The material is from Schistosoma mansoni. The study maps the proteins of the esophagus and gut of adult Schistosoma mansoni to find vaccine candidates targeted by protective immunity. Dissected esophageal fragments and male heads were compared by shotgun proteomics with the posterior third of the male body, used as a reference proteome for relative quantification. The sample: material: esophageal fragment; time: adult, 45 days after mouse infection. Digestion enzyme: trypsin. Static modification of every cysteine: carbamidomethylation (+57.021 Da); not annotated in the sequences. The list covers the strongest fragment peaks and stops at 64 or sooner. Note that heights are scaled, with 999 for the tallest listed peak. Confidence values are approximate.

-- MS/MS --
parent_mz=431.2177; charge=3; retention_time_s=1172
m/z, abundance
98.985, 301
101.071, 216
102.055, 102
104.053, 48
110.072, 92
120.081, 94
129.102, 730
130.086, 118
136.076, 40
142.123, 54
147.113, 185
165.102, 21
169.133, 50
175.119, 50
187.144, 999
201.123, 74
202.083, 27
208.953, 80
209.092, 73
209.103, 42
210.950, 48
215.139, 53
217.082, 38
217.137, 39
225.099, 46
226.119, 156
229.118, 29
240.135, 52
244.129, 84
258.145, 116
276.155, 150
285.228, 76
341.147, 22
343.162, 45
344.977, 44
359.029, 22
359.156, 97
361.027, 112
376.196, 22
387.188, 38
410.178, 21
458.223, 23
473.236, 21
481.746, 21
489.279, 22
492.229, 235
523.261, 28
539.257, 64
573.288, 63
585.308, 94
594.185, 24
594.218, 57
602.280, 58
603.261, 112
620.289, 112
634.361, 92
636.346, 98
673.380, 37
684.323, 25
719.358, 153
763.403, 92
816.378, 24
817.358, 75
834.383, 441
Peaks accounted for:
y1 +K 147.113
y2 +E 276.155
y4 +SE 492.229
y5 +Q 620.289
y6 +V 719.358
y7 +D 834.383
y8++ +K 481.746
y9++ +D 539.257
b2 +TI 215.139
b5 +DKD 573.288
y1-H2O 129.102
y1-NH3 130.086
y2-H2O 258.145
y3-H2O 387.188
y5-H2O 602.280
y5-NH3 603.261
y7-H2O 816.378
y7-NH3 817.358
a2 187.144
int(ID-CO) 201.123
int(SE) 217.082
int(ID) 229.118
int(DK) 244.129
int(DVQ) 343.162
int(DKD) 359.156
int(DKDV) 458.223
immonium Q 101.071
immonium E 102.055
Potential peptides: {"TIDKDVQSEEK": 0.99}
Modifications: none
Molecular formula: C53H90N14O23
Calculated monoisotopic mass: 1290.6303 Da
Cleavages seen: 8 of 10
Measured neutral mass: 1290.631 Da
Order taken from the database: T1-I2, S8-E9